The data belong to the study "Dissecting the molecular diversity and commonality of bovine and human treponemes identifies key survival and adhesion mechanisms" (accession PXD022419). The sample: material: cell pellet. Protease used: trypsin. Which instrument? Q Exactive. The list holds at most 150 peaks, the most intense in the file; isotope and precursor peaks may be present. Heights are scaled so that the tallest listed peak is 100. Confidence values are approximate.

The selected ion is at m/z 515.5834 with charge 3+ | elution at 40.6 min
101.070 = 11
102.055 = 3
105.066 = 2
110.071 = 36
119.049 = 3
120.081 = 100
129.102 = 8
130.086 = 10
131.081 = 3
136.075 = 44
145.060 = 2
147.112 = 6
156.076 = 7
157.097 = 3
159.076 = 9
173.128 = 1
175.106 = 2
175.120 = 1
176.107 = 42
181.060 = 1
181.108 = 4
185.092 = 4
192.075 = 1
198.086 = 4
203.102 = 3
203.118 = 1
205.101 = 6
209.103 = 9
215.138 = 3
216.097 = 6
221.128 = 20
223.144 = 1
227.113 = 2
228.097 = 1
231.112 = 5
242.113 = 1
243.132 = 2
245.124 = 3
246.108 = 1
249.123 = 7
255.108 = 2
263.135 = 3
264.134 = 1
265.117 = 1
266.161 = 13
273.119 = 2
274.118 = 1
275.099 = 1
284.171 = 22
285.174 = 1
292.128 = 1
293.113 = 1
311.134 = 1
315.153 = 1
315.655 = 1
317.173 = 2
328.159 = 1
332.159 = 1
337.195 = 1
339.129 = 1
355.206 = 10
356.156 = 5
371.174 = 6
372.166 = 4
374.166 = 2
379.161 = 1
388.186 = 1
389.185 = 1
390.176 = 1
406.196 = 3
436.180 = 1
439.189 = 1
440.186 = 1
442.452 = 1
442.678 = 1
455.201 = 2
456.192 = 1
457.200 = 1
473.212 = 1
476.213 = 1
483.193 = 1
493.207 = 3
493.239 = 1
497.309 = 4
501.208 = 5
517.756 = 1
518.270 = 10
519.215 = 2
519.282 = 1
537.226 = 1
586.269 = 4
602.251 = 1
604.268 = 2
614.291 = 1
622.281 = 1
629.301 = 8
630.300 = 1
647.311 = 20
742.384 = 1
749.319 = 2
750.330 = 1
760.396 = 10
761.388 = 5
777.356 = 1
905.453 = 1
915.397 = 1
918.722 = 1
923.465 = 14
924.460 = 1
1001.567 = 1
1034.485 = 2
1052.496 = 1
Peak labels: 147.112: y1 +K; 284.171: y2 +H; 355.206: y3 +A; 518.270: y4 +Y; 647.311: y5 +E; 760.396: y6 +I; 923.465: y7 +Y; 249.123: b2 +FT; 622.281: b6; 129.102: y1-18; 130.086: y1-17; 266.161: y2-18; 337.195: y3-18; 629.301: y5-18; 315.153: y5-18^2+; 742.384: y6-18; 905.453: y7-18; 1034.485: y8-17; 231.112: b2-18; 332.159: b3-18; 389.185: b4-18; 476.213: b5-18; 604.268: b6-18; 221.128: a2; 131.081: internal-TG-28; 145.060: internal-GS; 159.076: internal-TG; 175.106: internal-TT-28; 181.108: internal-AH-28; 185.092: internal-TT-18; 198.086: internal-SQ-18; 203.102: internal-TT; 209.103: internal-AH; 215.138: internal-IE-28; 216.097: internal-SQ; 228.097: internal-TGS-18; 243.132: internal-IE; 246.108: internal-TGS; 255.108: internal-GSQ-18; 264.134: internal-QY-28; 265.117: internal-EY-28; 273.119: internal-GSQ; 275.099: internal-EY-18; 292.128: internal-QY; 293.113: internal-EY; 372.166: internal-YAH; 374.166: internal-TGSQ; 379.161: internal-SQY; 388.186: internal-YIE-18; 406.196: internal-YIE; 436.180: internal-GSQY; 501.208: internal-EYAH; 101.070: Imm-Q; 102.055: Imm-E; 110.071: Imm-H; 120.081: Imm-F; 136.075: Imm-Y; 285.174: y2 isotope; 630.300: y5-18 isotope; 924.460: y7 isotope
ID: FTTGSQYIEYAHK [0.99]
Calculated mass: 1543.7307 Da
Error: -1.5 ppm
Bonds covered: 8 of 12
Protein: ATP-grasp domain-containing protein (HMPREF9195_00278, A0AA87NN07)
Residues: 208-220
Observed mass: 1543.728 Da
Residues the ladder does not order: F1-T2, T3-Q6